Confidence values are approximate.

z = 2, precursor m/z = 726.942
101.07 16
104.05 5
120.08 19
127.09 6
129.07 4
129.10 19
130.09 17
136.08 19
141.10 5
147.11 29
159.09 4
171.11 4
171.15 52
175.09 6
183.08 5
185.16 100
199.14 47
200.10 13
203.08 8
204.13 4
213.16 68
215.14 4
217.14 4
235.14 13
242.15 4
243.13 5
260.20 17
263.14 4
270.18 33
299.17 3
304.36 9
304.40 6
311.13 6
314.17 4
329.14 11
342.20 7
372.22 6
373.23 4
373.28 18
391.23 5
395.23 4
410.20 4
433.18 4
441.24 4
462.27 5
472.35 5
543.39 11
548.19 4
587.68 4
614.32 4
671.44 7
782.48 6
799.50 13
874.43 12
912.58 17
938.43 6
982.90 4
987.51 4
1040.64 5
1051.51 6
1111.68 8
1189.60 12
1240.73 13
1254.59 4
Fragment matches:
m/z 147.11: y1 +K
m/z 260.20: y2 +L
m/z 373.28: y3 +L
m/z 472.35: y4 +V
m/z 543.39: y5 +A
m/z 671.44: y6 +Q
m/z 799.50: y7 +Q
m/z 912.58: y8 +L
m/z 1040.64: y9 +Q
m/z 1111.68: y10 +A
m/z 1240.73: y11 +E
m/z 213.16: b2 +VL
m/z 342.20: b3 +E
m/z 129.10: y1-H2O
m/z 130.09: y1-NH3
m/z 782.48: y7-NH3
m/z 395.23: b4-H2O
m/z 185.16: a2
m/z 171.11: int AV
m/z 200.10: int AQ
m/z 215.14: int LE-CO
m/z 242.15: int QL
m/z 243.13: int LE
m/z 299.17: int QAV
m/z 311.13: int EAQ-H2O
m/z 314.17: int LEA
m/z 329.14: int EAQ
m/z 441.24: int AQLQ
m/z 101.07: Imm-Q
Best candidate: VLEAQLQQAVLLK [99%]
Formula: C66H117N17O19 | Calculated mass: 1451.8712 Da | Bonds covered: 11 of 12 | Stretches of unproven order: V1-L2

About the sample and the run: Organism(s): Prorocentrum donghaiense. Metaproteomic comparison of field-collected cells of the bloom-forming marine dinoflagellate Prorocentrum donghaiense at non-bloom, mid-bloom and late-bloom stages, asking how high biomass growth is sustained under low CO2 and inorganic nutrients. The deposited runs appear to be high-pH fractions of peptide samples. Proteins were subjected to digestion with trypsin. The fragmentation method was HCD, and the measurements were made on Q Exactive HF.